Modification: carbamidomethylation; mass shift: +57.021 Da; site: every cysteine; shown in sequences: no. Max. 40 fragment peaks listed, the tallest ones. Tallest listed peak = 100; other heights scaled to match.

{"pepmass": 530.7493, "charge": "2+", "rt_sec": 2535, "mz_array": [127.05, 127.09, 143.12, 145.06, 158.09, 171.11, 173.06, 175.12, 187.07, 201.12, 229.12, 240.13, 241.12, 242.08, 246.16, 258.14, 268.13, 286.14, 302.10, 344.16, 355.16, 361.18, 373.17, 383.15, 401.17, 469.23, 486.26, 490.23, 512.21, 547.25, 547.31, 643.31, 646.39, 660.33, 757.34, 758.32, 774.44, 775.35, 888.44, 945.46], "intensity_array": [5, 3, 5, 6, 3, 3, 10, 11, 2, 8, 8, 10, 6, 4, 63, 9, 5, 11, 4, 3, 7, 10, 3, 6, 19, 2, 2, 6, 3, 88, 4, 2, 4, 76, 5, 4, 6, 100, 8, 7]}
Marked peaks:
  175.12 y1
  547.25 y4
  660.33 y5
  888.44 y7
  945.46 y8
  173.06 b2
  302.10 b3
  401.17 b4
  758.32 b7
  158.09 y1-NH3
  383.15 b4-H2O
  145.06 a2
  373.17 a4
  187.07 internal-GE
  268.13 internal-GEV-H2O
  286.14 internal-GEV
Hits:
1. DGEVLEDQR (prob. 99%)
PTMs: none
Chemical formula: C42H69N13O19
Precursor error: +0.7 ppm
Explained intensity: 49%
Taxon: Mus musculus

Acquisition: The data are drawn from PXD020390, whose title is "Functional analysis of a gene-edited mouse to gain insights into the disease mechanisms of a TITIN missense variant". Origin (species): Mus musculus. The study characterises a CRISPR-edited mouse carrying the titin A178D missense variant, which is linked to non-compaction and dilated cardiomyopathy, to find the disease mechanism. Unsupervised proteomics compared hearts from wild-type and homozygous A178D littermates, with the myofilament and cytoplasmic protein fractions analysed separately. Recorded for this sample: material: heart. Proteins were subjected to digestion with trypsin. Spectra from Q Exactive.